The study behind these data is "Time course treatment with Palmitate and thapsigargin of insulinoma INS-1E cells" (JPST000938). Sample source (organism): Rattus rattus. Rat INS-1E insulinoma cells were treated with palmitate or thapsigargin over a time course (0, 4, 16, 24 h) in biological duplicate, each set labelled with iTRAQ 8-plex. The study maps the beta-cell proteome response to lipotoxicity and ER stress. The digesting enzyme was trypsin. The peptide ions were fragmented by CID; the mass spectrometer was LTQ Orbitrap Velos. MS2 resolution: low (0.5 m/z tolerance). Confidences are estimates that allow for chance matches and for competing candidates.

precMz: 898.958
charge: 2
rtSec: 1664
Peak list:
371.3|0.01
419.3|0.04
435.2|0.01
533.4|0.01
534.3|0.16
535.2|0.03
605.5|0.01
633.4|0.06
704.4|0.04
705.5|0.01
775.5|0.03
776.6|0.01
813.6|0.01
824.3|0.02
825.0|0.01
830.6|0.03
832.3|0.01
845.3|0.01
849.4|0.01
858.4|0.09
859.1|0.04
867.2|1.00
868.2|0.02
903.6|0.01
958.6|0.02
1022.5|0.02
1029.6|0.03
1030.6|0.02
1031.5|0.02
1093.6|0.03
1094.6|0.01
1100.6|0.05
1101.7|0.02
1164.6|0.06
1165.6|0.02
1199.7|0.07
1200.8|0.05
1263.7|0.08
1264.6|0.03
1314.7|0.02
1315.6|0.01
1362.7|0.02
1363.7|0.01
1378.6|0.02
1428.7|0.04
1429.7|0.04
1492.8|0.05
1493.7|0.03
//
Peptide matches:
#1 [+304.2054]-NDVAAQQTTEM[+15.9949]LR	99%
Elemental formula: C66[13C]7H125N22[15N]O27S | Intensity explained: 32% | Cleavages seen: 7 of 12 | Neutral mass: 1795.901 Da | Order not shown by the fragments: T8-E10, M11-R13
Interpreted peaks: 534.3 is b2, 1263.7 is y11, 1164.6 is y10, 633.4 is b3, 1492.8 is b11-NH3, 704.4 is b4, 419.3 is b1, 1264.6 is y11 iso1, 1093.6 is y9, 535.2 is b2 iso1, 1493.7 is b11-NH3 iso1, 775.5 is b5, 1165.6 is y10 iso1, 1022.5 is y8, 1378.6 is y12, 1031.5 is b7, 1362.7 is b10, 1363.7 is b10 iso1, 1094.6 is y9 iso1, 705.5 is b4 iso1, 776.6 is b5 iso1